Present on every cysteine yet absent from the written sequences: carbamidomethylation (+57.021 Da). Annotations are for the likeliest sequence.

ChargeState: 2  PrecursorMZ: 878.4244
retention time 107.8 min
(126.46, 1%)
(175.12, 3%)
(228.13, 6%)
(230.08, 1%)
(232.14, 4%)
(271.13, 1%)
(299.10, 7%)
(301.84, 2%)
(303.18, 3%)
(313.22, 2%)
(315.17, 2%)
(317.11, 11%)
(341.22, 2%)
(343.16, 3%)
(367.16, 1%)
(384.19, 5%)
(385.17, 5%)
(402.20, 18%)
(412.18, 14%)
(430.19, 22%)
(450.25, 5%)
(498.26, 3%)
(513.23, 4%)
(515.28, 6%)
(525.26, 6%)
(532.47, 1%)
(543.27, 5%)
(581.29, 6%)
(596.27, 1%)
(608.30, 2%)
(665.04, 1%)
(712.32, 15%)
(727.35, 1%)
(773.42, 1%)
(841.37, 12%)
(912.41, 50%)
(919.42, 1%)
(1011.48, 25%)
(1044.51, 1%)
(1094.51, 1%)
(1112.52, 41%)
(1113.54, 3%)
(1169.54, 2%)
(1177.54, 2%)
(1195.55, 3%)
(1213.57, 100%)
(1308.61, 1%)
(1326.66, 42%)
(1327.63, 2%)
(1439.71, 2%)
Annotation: 175.12 = y1 +R, 232.14 = y2 +G, 303.18 = y3 +A, 450.25 = y4 +F, 581.29 = y5 +M, 712.32 = y6 +M, 841.37 = y7 +E, 912.41 = y8 +A, 1011.48 = y9 +V, 1112.52 = y10 +T, 1213.57 = y11 +T, 1326.66 = y12 +I, 317.11 = b4, 430.19 = b5 +L, 543.27 = b6 +I, 1044.51 = b11, 1094.51 = y10-H2O, 299.10 = b4-H2O, 412.18 = b5-H2O, 525.26 = b6-H2O, 402.20 = a5, 515.28 = a6, 228.13 = int GGL, 230.08 = int DGG, 341.22 = int GGLI, 343.16 = int DGGL
ID: SDGGLITTVAEMMFAGR - confident
Theoretical neutral mass: 1754.8331 Da; Share of listed intensity explained: 89%; Protein match: Phosphoribosylformylglycinamidine synthase (SMACR_03769, A0A8S8ZIR4); Position in protein: 928-944; Neutral mass: 1754.834 Da

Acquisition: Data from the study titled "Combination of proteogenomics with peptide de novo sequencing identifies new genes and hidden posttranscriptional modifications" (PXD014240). Material from Sordaria macrospora was analysed. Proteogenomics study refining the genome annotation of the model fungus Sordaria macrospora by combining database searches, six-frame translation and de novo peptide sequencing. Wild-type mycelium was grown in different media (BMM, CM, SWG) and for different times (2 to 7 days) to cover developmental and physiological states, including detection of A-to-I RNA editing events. Sample details: strain: R19027 (wild type); genotype: wild type; genome: PRJNA391581; material: mycelium; time: 7 days; medium: BMM liquid medium; method: trypsin digestion, pH 8. The protease used was trypsin.